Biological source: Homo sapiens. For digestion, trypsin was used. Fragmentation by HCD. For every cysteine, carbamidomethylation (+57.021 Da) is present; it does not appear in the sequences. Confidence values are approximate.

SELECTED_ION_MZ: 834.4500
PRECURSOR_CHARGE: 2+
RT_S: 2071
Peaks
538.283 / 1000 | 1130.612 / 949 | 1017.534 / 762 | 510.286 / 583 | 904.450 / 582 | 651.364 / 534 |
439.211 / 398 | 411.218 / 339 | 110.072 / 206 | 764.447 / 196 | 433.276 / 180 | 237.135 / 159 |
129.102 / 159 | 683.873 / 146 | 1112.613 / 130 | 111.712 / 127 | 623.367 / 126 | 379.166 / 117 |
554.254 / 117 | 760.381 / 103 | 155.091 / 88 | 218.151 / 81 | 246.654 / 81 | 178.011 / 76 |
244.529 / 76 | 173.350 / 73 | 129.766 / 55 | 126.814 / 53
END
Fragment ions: 218.151 = y(2) +AK | 433.276 = y(4) +SK | 904.450 = y(9) | 1017.534 = y(10) +I | 1130.612 = y(11) +I | 683.873 = y(13)²⁺ +HV | 439.211 = b(4) | 538.283 = b(5) +V | 651.364 = b(6) +I | 764.447 = b(7) +I | 129.102 = y(1)-H2O | 1112.613 = y(11)-H2O | 411.218 = a(4) | 510.286 = a(5) | 623.367 = a(6) | 237.135 = HV internal | 110.072 = imm H
Matches:
#1 LGMHVIIAGNNDSKAK	good, 90%
Formula: C71H122N22O22S; Calculated monoisotopic mass: 1666.8825 Da; Precursor mass error: +1.8 ppm; Protein's organism: Homo sapiens; Neutral mass: 1666.885 Da; Stretches of unproven order: L1-M3, A8-D12, S13-K14, A15-K16